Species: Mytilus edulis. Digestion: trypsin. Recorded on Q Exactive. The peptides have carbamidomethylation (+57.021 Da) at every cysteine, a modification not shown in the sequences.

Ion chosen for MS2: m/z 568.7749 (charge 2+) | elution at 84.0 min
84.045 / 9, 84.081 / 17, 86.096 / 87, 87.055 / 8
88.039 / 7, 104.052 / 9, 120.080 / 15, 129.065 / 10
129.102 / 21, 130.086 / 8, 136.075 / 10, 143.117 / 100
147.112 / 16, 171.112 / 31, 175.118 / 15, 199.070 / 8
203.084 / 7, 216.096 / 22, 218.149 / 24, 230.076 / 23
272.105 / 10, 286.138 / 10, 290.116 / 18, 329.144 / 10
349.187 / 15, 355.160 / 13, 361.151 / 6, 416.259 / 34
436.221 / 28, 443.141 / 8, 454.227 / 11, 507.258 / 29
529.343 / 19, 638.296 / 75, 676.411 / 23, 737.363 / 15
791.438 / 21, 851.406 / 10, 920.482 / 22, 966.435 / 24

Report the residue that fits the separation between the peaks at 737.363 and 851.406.
They sit 114.043 apart, and that matches asparagine (N) (residue mass 114.043).

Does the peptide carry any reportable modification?
The answer is no.

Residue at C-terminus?
It is lysine (K).

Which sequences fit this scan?
1. GLDNVMASMAK - very strong, 99%

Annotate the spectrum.
84.08 -> imm K-NH3; 86.10 -> imm L/I; 87.06 -> imm N; 88.04 -> imm D; 104.05 -> imm M; 129.10 -> y1-H2O; 130.09 -> y1-NH3; 143.12 -> a2; 147.11 -> y1; 171.11 -> b2; 203.08 -> int. MA; 218.15 -> y2; 230.08 -> int. DN; 272.11 -> int. MAS-H2O; 286.14 -> b3; 290.12 -> int. MAS; 329.14 -> int. DNV; 349.19 -> y3; 361.15 -> int. ASMA; 436.22 -> y4; 507.26 -> y5; 638.30 -> y6; 737.36 -> y7; 851.41 -> y8; 966.44 -> y9

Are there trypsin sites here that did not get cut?
Missed sites: 0.

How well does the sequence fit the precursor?
The error is -1.2 ppm, given a calculated m/z of 568.7756.

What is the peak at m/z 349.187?
The ion y3 accounts for m/z 349.187: the last 3 residues (MAK), charge 1+.